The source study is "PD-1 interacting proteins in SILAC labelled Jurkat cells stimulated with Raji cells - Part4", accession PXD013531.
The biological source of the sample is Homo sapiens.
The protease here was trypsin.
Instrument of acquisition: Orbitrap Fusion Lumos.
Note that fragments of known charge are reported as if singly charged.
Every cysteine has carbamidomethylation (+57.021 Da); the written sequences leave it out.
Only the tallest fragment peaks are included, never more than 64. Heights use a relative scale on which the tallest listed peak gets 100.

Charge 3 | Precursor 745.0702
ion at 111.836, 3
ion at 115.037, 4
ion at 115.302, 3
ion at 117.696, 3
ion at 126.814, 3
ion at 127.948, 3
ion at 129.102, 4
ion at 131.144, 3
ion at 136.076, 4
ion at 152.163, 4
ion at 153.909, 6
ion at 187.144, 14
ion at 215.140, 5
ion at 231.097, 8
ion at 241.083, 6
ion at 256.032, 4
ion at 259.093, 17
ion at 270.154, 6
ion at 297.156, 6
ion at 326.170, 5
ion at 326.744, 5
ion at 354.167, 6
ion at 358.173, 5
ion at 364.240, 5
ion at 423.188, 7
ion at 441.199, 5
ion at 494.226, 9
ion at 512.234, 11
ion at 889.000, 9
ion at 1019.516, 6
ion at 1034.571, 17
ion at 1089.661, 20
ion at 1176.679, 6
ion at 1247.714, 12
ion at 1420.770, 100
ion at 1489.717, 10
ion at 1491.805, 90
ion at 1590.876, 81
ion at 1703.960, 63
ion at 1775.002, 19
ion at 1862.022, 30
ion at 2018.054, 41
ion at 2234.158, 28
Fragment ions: 270.154 y2, 1034.571 y9, 1420.770 y13, 1491.805 y14, 1590.876 y15, 1703.960 y16, 1775.002 y17, 1862.022 y18, 259.093 b2, 241.083 b2-H2O, 354.167 b3-H2O, 441.199 b4-H2O, 512.234 b5-H2O, 231.097 a2
Match: EELSALVAPAFAHTSQVLVDK[+8.0142] 90%
Intensity explained: 66%
Backbone bonds with an ion: 9 of 20
Neutral mass: 2232.189 Da
Order taken from the database: P9-A12, H13-V19, D20-K21